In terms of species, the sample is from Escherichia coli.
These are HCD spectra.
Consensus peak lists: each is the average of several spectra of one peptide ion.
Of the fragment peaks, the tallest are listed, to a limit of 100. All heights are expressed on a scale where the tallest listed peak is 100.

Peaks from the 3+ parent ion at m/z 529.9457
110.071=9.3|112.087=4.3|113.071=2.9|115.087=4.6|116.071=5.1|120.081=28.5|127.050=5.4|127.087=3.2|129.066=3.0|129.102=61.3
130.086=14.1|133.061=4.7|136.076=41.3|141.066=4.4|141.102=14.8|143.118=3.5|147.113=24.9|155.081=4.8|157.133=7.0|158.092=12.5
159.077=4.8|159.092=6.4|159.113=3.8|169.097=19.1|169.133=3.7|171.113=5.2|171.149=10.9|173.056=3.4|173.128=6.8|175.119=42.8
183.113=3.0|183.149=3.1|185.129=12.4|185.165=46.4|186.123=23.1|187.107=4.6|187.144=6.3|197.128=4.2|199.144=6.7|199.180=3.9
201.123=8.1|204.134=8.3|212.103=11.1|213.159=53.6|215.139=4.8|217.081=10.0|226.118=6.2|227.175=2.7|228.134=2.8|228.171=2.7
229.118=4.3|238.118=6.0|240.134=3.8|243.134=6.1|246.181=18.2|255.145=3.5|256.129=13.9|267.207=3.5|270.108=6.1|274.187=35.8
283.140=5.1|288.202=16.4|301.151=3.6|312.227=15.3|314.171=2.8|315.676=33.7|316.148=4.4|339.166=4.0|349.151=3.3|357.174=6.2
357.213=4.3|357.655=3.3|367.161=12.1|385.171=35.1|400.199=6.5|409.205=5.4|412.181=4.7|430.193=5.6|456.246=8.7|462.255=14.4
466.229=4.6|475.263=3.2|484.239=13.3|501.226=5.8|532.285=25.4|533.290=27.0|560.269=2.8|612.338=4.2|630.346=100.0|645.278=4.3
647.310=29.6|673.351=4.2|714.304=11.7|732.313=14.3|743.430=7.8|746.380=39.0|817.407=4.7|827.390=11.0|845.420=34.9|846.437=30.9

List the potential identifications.
GDKEASGSLLPASEVK - confident, 99%

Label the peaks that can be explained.
* 630.35 = y6
* 129.10 = y1-H2O
* 385.17 = internal PASE
* 315.68 = y6²⁺
* 533.29 = y5
* 147.11 = y1
* 246.18 = y2
* 462.26 = y4
* 732.31 = b8
* 130.09 = y1-NH3
* 256.13 = internal PAS
* 484.24 = internal PASEV
* 714.30 = b8-H2O
* 827.39 = b9-H2O
* 743.43 = y7
* 238.12 = internal PAS-H2O
* 501.23 = b5
* 430.19 = b4
* 283.14 = b3-H2O
* 412.18 = b4-H2O
* 316.15 = internal SEV
* 645.28 = b7
* 357.21 = y3-H2O
* 612.34 = y6-H2O
* 301.15 = b3
* 173.06 = b2
* 357.66 = b8-H2O²⁺
* 228.17 = y2-H2O